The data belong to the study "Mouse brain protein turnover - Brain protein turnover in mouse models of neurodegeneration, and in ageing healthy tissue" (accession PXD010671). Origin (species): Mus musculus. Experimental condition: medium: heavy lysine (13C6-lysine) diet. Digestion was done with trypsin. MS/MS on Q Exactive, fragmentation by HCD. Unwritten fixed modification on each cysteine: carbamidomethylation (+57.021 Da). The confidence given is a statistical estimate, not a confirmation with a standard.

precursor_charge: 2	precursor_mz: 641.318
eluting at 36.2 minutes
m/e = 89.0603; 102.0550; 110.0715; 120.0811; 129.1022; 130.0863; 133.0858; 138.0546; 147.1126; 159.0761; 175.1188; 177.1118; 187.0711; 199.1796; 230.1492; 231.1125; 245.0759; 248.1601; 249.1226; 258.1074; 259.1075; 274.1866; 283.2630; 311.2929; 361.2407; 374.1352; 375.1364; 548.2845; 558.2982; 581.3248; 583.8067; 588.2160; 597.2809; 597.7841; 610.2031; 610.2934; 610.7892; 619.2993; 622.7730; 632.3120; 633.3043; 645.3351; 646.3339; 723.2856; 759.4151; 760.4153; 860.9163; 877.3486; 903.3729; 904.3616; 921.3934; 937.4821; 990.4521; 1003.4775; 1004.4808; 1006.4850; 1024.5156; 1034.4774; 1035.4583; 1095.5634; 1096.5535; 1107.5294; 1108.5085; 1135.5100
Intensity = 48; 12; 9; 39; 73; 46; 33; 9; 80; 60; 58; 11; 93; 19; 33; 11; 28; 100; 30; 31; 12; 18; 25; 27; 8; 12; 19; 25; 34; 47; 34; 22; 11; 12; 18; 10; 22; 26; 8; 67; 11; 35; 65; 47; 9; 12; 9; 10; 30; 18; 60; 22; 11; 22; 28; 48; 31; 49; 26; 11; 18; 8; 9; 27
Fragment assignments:
129.10	y1-H2O
130.09	y1-NH3
147.11	y1
159.08	a2
187.07	b2
230.15	y2-H2O
248.16	y2
258.11	b3
361.24	y3
548.28	y10++
583.81	y11++
610.20	b6
632.31	precursor-H2O++
723.29	b7
903.37	b9-H2O
904.36	b9-NH3
921.39	b9
937.48	y8
1024.52	y9
1034.48	b10
1095.56	y10
1107.53	a11
1135.51	b11
Sequences that fit:
* DAASNEIPTLTK plus a sodium ion in place of a proton (+21.982 Da), site not determined | 90%
Protein: Reticulon-4 (Rtn4, Q99P72)
Organism: Mus musculus